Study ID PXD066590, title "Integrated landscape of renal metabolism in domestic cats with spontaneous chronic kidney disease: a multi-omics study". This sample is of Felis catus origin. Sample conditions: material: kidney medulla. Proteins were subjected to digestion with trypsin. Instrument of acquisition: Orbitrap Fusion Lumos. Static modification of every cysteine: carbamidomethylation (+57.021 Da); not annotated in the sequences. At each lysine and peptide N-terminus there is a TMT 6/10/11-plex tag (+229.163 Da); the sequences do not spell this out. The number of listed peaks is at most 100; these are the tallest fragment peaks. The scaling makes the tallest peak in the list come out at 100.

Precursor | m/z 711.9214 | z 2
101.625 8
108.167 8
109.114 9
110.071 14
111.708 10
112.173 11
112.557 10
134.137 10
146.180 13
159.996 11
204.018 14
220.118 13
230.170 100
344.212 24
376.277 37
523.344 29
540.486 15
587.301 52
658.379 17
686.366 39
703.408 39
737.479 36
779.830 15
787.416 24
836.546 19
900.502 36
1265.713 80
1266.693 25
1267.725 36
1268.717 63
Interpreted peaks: 376.277 -> y1 +K, 523.344 -> y2 +F, 737.479 -> y4 +TL, 836.546 -> y5 +V, 344.212 -> b1 +N, 587.301 -> b3 +NE, 686.366 -> b4 +V, 787.416 -> b5 +T, 900.502 -> b6 +L, 703.408 -> p-NH3(2+), 230.170 -> intact tag
Interpretation: NNEVTLFK (secure, 99%)
Mods: only the fixed ones
Calculated monoisotopic mass: 1421.8284 Da
Precursor error: -0.1 ppm
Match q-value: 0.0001
Protein match: Flavin-containing monooxygenase (LOC101086441, A0ABI7WA93)
Order taken from the database: N2-E3